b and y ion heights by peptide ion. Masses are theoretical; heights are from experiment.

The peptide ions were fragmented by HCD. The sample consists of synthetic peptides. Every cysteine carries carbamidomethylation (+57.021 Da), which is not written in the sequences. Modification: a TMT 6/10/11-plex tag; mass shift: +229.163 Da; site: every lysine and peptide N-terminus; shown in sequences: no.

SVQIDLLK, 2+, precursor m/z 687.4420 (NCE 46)
317.202	999	b1
376.276	609	y1
416.271	569	b2
489.360	270	y2
544.329	809	b3
602.444	320	y3
657.413	110	b4
717.471	150	y4
772.440	869	b5
830.555	70	y5
885.524	110	b6
958.613	30	y6
998.608	20	b7
1057.682	10	y7

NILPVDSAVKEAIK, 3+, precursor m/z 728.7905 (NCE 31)
344.213	100	b1
376.276	300	y1
457.297	300	b2
523.852	100	y5^2
560.397	100	y3
570.381	599	b3
652.421	799	y8^2
689.440	200	y4
748.466	100	b10^2
807.995	999	y11^2
812.987	100	b11^2
848.506	200	b12^2
864.537	400	y12^2
881.529	300	b6
905.048	200	b13^2
921.079	100	y13^2

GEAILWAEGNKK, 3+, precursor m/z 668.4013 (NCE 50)
287.192	170	b1
376.276	170	y1
416.234	829	b2
452.803	10	y4^2
487.271	999	b3
600.355	599	b4
713.440	240	b5
733.534	20	y2
899.519	30	b6
904.598	20	y4
970.556	10	b7
1104.678	20	y6

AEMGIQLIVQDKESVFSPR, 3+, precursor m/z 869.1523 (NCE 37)
175.119	200	y1
272.172	200	y2
301.207	270	b1
359.204	130	y3
430.250	420	b2
506.272	100	y4
561.290	220	b3
589.840	999	y8^2
605.341	70	y5
618.312	579	b4
647.354	80	y9^2
692.373	280	y6
711.383	150	y10^2
731.396	539	b5
760.917	190	y11^2
817.459	160	y12^2
821.415	90	y7
859.455	869	b6
874.001	100	y13^2
893.021	60	b12^2
938.031	100	y14^2
957.542	170	b13^2
972.539	539	b7
994.573	40	y15^2
1001.058	120	b14^2
1023.083	120	y16^2
1050.592	110	b15^2
1085.623	250	b8
1088.604	170	y17^2
1124.127	80	b16^2
1153.125	100	y18^2
1167.643	80	b17^2
1178.673	190	y8
1184.691	140	b9
1216.169	200	b18^2
1293.700	150	y9
1312.750	40	b10
1421.759	190	y10
1427.777	190	b11
1520.827	240	y11
1633.911	130	y12
1746.995	60	y13

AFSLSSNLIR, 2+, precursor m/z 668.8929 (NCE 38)
175.119	999	y1
288.203	110	y2
301.207	519	b1
345.201	50	y6^2
401.287	60	y3
448.276	240	b2
535.308	220	b3
602.362	80	y5
648.392	310	b4
689.394	120	y6
735.424	210	b5
802.478	100	y7
822.456	190	b6
889.510	230	y8
936.499	500	b7
1036.579	310	y9
1049.583	230	b8
1162.667	120	b9

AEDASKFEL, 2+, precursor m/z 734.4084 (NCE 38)
301.207	300	b1
430.250	250	b2
530.806	360	b6^2
545.277	999	b3
604.340	260	b7^2
616.314	220	b4
668.861	559	b8^2
703.346	180	b5
765.471	110	y4
852.503	150	y5
923.540	450	y6
1038.567	180	y7
1167.609	150	y8

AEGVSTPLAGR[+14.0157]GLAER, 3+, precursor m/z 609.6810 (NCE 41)
175.119	999	y1
301.207	210	b1
304.162	50	y2
375.199	60	y3
386.725	30	y7^2
422.243	30	y8^2
430.250	230	b2
478.785	10	y9^2
487.271	579	b3
488.283	160	y4
527.312	140	y10^2
545.304	340	y5
577.836	50	y11^2
586.340	470	b4
621.352	70	y12^2
641.869	20	b11^2
670.380	20	b12^2
670.886	40	y13^2
673.372	410	b5
699.397	260	y14^2
726.922	10	b13^2
762.441	20	b14^2
763.918	120	y15^2
774.419	370	b6
826.962	170	b15^2
843.480	20	y8
956.564	20	y9
984.556	40	b8
1053.616	40	y10
1055.593	10	b9
1112.615	20	b10
1241.696	20	y12

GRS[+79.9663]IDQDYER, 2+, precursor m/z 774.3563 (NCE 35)
175.119	809	y1
287.192	60	b1
304.162	70	y2
443.293	240	b2
467.225	999	y3
541.247	40	b7^2
710.310	679	y5
825.337	80	y6
838.402	100	b5
938.421	100	y7
1081.488	40	b7

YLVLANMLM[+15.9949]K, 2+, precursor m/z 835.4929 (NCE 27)
376.276	539	y1
393.234	579	b1
506.318	719	b2
523.311	200	y2
605.386	999	b3
636.395	210	y3
718.470	679	b4
767.436	150	y4
789.507	619	b5
881.479	350	y5
903.550	220	b6
952.516	430	y6
1034.591	270	b7
1065.600	589	y7
1147.675	220	b8
1164.668	320	y8
1277.752	270	y9
1294.710	210	b9

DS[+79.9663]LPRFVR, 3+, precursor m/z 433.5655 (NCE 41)
175.119	999	y1
211.132	10	y3^2
274.187	190	y2
289.182	30	y4^2
337.708	300	y5^2
345.197	679	b1
394.250	110	y6^2
421.256	509	y3
439.720	20	b5^2
674.410	20	y5

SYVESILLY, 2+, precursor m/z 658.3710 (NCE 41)
182.081	80	y1
295.165	60	y2
317.202	80	b1
480.266	220	b2
579.334	300	b3
708.377	500	b4
795.409	999	b5
908.493	230	b6
1021.577	60	b7